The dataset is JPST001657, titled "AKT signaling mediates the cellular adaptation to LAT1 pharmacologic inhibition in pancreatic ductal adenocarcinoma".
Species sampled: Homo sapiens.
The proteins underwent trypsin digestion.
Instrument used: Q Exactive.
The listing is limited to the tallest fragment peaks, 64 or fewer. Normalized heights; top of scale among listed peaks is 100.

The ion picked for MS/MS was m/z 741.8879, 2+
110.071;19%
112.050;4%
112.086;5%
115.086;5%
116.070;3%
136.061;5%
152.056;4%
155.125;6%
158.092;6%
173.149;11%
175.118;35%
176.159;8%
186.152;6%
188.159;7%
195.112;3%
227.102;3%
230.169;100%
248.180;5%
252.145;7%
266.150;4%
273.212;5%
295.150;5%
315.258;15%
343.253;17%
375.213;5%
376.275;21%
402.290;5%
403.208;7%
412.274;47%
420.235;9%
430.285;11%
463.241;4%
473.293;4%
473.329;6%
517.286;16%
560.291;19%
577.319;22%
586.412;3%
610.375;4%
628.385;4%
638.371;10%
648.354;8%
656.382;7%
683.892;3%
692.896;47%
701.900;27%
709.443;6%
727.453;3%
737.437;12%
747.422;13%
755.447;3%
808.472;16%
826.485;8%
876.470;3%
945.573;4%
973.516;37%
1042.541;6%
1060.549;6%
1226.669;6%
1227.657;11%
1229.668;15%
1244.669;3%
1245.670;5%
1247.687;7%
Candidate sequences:
- (+229.16)-LS(+79.97)PEVAPPAHR, probability 99%
Chemical formula: C60[13C]4H105N17[15N]O20P; Monoisotopic mass: 1481.7595 Da; Share of listed intensity explained: 63%; Cleavages seen: 7 of 10; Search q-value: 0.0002; Protein: Smad nuclear-interacting protein 1 (SNIP1, Q8TAD8); Residues: 34-44; Measured neutral mass: 1481.761 Da; Order taken from the database: P7-H10
Peaks accounted for:
cleaved tag 230.169
prec-98^2 692.896
b2-98 412.274
y9 973.516
y1 175.118
y5 577.319
H immonium 110.071
y5-17 560.291
b1 343.253
b6-98 808.472
a1 315.258
y7 747.422
b5-98 737.437
b4-98 638.371
y6 648.354
internal PPAH 403.208
y10-98 1042.541
y1-17 158.092
y2-17 295.150
R-17 immonium 112.086
internal APP 266.150
y4-17 463.241
internal PE 227.102
y8 876.470
internal PP 195.112